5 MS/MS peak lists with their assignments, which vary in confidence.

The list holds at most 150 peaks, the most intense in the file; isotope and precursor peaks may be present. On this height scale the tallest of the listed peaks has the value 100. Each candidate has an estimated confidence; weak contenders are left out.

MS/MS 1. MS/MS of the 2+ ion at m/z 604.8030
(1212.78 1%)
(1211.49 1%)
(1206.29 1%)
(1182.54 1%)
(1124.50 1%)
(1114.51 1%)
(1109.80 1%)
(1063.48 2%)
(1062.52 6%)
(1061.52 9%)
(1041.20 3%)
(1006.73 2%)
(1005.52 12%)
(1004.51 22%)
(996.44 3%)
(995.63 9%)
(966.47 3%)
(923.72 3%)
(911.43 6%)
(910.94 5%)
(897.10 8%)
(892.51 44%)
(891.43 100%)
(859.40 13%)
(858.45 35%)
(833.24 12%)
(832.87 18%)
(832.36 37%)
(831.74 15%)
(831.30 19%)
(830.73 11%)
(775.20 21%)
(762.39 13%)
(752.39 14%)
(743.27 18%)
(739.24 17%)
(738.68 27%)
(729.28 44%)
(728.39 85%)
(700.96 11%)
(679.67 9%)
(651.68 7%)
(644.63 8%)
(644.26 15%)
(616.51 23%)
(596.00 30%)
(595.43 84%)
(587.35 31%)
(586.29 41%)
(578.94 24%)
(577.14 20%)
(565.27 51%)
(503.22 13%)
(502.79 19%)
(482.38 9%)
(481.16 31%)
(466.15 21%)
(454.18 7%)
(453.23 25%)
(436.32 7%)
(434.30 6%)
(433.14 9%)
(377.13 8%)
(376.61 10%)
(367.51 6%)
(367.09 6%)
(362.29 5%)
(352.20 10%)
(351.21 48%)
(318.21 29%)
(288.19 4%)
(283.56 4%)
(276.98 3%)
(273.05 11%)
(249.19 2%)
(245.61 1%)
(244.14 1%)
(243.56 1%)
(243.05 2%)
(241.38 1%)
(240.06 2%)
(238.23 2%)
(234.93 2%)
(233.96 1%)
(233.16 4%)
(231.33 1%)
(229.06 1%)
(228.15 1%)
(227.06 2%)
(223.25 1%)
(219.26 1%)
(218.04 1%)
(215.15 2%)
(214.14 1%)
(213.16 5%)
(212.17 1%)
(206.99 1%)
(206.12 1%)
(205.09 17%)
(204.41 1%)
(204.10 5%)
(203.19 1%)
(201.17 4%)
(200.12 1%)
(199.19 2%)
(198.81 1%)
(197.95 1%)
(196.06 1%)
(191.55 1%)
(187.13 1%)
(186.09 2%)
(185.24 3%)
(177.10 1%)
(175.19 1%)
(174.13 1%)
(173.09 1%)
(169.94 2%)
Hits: no reliable match

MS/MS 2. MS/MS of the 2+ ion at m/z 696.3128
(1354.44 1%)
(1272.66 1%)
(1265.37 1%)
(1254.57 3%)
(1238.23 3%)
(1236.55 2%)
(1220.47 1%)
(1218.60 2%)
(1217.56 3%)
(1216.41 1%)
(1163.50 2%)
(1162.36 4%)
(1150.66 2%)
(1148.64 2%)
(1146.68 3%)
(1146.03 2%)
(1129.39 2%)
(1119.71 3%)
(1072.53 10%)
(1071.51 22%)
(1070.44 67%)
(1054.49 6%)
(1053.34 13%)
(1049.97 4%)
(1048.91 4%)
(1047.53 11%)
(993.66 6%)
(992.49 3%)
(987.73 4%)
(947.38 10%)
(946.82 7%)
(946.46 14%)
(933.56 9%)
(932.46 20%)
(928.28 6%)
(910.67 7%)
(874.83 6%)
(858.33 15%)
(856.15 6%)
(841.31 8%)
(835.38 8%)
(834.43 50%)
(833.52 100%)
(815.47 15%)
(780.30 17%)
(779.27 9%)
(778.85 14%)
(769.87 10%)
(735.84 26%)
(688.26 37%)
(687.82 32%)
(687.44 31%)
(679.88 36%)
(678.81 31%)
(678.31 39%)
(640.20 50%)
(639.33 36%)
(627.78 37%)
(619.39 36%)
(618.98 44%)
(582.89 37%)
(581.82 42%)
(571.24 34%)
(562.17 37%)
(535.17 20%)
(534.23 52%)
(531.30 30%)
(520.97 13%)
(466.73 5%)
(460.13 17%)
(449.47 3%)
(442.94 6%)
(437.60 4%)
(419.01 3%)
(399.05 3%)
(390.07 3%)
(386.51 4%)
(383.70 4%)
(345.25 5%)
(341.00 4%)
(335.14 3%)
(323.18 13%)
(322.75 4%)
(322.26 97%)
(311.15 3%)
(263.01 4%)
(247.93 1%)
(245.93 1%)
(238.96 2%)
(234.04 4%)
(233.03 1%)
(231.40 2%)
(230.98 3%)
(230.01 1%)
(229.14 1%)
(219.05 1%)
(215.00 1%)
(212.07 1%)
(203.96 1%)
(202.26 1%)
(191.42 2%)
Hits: {"NDDDVNK[+57.0215]PDFR": "75%", "something unlisted": "25%"}
Annotated peaks: 322.26 (y2) | 534.23 (y4) | 833.52 (y6) | 932.46 (y7) | 466.73 (y7²⁺) | 1047.53 (y8) | 581.82 (y9²⁺) | 639.33 (y10²⁺) | 345.25 (b3) | 460.13 (b4) | 858.33 (b7) | 1070.44 (b9) | 1217.56 (b10) | 815.47 (y6-H2O) | 212.07 (b2-H2O) | 841.31 (b7-NH3) | 1053.34 (b9-NH3) | 687.44 (prec-H2O²⁺) | 688.26 (prec-NH3²⁺) | 535.17 (y4+i) | 834.43 (y6+i) | 933.56 (y7+i) | 1054.49 (b9-NH3+i) | 1071.51 (b9+i) | 1218.60 (b10+i)

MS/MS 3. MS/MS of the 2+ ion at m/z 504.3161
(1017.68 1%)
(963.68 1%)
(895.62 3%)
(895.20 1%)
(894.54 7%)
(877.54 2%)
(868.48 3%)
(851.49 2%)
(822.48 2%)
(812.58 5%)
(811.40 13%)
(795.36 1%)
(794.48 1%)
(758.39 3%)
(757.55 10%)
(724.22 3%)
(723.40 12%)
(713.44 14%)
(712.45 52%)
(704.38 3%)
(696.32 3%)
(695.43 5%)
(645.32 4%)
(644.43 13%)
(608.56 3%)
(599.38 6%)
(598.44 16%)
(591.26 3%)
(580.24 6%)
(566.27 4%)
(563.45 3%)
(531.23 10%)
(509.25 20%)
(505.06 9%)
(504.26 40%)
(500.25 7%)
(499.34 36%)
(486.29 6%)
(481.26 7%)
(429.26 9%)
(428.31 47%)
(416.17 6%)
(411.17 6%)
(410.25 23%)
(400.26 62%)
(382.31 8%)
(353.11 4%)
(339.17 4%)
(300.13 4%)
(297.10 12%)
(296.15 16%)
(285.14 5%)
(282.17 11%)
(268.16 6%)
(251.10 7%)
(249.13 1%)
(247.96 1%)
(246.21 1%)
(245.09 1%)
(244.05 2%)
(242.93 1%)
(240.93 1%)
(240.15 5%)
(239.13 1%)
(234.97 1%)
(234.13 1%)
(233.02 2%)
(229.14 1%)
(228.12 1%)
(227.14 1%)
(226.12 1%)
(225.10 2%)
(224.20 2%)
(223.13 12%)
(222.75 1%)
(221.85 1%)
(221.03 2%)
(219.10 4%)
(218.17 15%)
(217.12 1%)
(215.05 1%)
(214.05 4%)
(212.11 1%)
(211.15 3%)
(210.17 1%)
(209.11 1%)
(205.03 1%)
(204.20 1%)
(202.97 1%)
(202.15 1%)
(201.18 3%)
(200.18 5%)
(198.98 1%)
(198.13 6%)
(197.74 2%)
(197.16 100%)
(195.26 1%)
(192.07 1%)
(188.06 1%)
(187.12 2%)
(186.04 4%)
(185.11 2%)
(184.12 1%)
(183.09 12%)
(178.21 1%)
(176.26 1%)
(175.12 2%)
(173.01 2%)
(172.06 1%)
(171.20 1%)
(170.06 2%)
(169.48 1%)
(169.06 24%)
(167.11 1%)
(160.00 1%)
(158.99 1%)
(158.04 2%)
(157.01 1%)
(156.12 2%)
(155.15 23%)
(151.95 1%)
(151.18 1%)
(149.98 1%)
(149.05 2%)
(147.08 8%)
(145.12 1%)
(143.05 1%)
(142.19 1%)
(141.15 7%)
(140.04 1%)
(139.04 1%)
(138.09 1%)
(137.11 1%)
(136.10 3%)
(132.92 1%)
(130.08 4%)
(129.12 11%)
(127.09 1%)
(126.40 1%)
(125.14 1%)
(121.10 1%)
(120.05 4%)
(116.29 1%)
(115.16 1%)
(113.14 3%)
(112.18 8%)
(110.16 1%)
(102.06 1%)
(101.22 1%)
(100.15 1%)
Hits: {"[+26.0157]-LGVNVAPIAK": "90%"}
Annotated peaks: 147.08 (y1) | 218.17 (y2) | 428.31 (y4) | 499.34 (y5) | 598.44 (y6) | 712.45 (y7) | 811.40 (y8) | 868.48 (y9) | 197.16 (b2) | 296.15 (b3) | 410.25 (b4) | 509.25 (b5) | 129.12 (y1-H2O) | 200.18 (y2-H2O) | 695.43 (y7-NH3) | 112.18 (a1) | 169.06 (a2) | 268.16 (a3) | 382.31 (a4) | 411.17 (b4+i) | 429.26 (y4+i) | 500.25 (y5+i) | 599.38 (y6+i) | 696.32 (y7-NH3+i) | 713.44 (y7+i) | 812.58 (y8+i)

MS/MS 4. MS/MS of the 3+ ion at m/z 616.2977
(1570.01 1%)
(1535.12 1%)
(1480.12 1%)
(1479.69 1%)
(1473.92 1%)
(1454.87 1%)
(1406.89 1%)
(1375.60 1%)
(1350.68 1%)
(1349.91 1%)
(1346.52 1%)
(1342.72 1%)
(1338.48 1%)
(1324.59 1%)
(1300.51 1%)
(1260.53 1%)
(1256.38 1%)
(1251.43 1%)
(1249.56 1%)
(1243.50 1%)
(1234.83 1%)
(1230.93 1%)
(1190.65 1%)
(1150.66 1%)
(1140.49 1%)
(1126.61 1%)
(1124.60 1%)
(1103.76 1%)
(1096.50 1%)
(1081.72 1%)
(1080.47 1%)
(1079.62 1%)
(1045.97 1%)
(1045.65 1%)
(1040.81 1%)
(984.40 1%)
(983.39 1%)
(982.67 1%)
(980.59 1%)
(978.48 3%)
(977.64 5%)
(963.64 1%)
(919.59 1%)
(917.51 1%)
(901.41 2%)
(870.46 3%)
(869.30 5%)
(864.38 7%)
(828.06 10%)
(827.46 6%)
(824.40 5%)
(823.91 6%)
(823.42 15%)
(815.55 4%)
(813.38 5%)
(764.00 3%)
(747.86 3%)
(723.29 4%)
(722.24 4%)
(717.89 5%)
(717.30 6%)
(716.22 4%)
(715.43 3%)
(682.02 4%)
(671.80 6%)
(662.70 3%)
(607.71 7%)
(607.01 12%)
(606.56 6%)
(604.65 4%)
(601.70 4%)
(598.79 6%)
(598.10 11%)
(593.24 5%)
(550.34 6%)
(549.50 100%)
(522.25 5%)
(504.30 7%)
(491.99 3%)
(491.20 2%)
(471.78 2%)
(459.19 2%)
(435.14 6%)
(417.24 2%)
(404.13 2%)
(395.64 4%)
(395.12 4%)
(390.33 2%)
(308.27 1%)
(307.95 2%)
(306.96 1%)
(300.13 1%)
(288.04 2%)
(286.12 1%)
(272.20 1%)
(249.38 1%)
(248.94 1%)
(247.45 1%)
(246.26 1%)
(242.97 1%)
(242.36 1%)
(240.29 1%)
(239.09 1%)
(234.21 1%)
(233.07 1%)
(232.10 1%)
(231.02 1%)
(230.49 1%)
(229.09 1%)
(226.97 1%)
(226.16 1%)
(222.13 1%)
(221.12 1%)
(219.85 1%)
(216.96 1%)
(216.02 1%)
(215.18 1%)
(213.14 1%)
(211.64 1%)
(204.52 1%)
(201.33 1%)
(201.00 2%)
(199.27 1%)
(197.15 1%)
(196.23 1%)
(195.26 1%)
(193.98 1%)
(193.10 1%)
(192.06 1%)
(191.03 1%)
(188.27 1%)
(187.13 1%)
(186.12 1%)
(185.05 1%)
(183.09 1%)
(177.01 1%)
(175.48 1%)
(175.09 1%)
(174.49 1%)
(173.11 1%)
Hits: {"GYMVNDAIIFEAEM[+15.9949]VK selected as M+1": "90%"}
Annotated peaks: 522.25 (y4) | 593.24 (y5) | 722.24 (y6) | 869.30 (y7) | 435.14 (y7²⁺) | 491.99 (y8²⁺) | 747.86 (y13²⁺) | 813.38 (y14²⁺) | 864.38 (b8) | 662.70 (b12²⁺) | 504.30 (y4-H2O) | 870.46 (y7+i)

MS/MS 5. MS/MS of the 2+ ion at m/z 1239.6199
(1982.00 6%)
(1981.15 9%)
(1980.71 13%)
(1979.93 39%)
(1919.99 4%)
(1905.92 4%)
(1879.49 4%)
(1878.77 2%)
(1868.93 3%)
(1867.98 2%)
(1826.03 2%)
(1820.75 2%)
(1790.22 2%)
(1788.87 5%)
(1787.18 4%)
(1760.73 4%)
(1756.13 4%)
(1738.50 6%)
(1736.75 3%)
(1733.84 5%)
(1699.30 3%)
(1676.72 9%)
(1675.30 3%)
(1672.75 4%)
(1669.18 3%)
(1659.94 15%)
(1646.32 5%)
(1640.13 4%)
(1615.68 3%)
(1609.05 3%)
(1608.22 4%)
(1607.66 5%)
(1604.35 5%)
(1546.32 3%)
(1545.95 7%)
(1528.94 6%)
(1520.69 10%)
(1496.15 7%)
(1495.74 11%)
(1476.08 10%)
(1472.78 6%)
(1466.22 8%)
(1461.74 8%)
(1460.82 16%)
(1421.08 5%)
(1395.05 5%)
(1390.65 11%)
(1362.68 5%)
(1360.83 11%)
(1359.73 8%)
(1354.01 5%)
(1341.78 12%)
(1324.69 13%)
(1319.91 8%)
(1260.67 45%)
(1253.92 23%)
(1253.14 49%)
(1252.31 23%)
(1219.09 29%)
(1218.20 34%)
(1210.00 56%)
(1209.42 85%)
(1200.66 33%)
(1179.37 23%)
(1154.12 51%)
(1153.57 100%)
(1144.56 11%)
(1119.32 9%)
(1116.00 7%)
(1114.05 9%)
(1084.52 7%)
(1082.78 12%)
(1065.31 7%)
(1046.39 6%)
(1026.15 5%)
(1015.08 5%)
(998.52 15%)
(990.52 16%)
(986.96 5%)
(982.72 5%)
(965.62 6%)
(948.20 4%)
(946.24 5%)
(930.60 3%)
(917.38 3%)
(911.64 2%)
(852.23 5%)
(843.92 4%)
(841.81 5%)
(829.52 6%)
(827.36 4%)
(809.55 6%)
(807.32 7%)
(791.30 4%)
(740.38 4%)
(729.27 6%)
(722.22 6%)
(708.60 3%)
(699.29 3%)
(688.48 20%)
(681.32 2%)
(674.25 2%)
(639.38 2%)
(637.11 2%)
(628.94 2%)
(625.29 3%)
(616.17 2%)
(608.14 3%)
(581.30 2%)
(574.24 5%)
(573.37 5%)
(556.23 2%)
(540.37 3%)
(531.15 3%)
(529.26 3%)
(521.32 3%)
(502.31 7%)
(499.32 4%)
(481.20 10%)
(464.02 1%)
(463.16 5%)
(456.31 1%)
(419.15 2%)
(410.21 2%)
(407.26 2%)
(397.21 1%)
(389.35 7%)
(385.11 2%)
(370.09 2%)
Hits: {"TAPASAPFQFTVFDFYN[+0.9840]AILTR": "99%"}
Annotated peaks: 389.35 (y3) | 502.31 (y4) | 573.37 (y5) | 688.48 (y6) | 998.52 (y8) | 1260.67 (y10) | 1359.73 (y11) | 1460.82 (y12) | 1979.93 (y16) | 1026.15 (y17²⁺) | 1153.57 (y20²⁺) | 499.32 (b6) | 1905.92 (b17) | 1341.78 (y11-H2O) | 1144.56 (y20-H2O²⁺) | 410.21 (b5-H2O) | 481.20 (b6-H2O) | 1200.66 (b12-H2O) | 990.52 (a10 or y16²⁺) | 1461.74 (y12+i)

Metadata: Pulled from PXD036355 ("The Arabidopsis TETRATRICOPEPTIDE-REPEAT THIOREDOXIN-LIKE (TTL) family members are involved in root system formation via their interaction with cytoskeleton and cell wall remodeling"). Taxonomy: Arabidopsis thaliana. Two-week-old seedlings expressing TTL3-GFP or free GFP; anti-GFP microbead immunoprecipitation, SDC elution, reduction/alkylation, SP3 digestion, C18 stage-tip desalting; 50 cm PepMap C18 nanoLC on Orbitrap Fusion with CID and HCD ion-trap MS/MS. Proteins were cut into peptides with trypsin. The instrument in this experiment was Orbitrap Fusion. The fragment scans are low resolution (about ±0.5 m/z).